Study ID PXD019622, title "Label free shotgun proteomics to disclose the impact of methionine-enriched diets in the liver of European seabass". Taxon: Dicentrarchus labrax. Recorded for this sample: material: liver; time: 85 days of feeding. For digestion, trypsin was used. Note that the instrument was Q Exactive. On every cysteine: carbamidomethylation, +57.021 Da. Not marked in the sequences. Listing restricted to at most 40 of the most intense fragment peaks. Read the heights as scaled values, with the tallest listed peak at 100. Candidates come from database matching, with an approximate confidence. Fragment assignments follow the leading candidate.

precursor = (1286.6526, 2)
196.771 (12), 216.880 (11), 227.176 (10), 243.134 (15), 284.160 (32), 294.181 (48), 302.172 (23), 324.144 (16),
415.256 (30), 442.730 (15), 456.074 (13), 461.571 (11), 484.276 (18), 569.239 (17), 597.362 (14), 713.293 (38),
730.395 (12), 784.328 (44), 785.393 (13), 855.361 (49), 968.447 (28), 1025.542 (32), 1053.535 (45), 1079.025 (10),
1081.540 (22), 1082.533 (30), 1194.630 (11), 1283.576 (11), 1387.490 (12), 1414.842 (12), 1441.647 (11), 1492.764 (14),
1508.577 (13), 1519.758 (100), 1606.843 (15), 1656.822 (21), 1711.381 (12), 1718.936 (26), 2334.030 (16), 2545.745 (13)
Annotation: y2 +FK (294.181) | y4 +CD (569.239) | y6 +GS (713.293) | y7 +A (784.328) | y8 +A (855.361) | y9 +L (968.447) | y10 +L (1081.540) | y11 +I (1194.630) | y14 +PNN (1519.758) | y15 +H (1656.822) | b3 +STI (302.172) | b4 +L (415.256) | b7 +SLD (730.395) | b9 +WH (1053.535) | b20 2+ (1082.533) | b3-H2O (284.160) | b5-H2O (484.276) | b6-H2O (597.362) | a9 (1025.542) | internal IL (227.176) | internal WH (324.144)
Best hit: STILSLDWHPNNILLAAGSCDFK (99%)
PTMs: only the fixed ones
Elemental formula: C115H178N30O35S
Precursor mass error: +4.5 ppm
Share of listed intensity explained: 71%
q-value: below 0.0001
Protein: Actin-related protein 2/3 complex subunit (A0A8C4H854)
Residues: 128-150
Taxon: Dicentrarchus labrax
Measured neutral mass: 2571.291 Da
Residues whose order the peaks leave open: S1-I3, S5-D7, P10-N12, G18-S19, F22-K23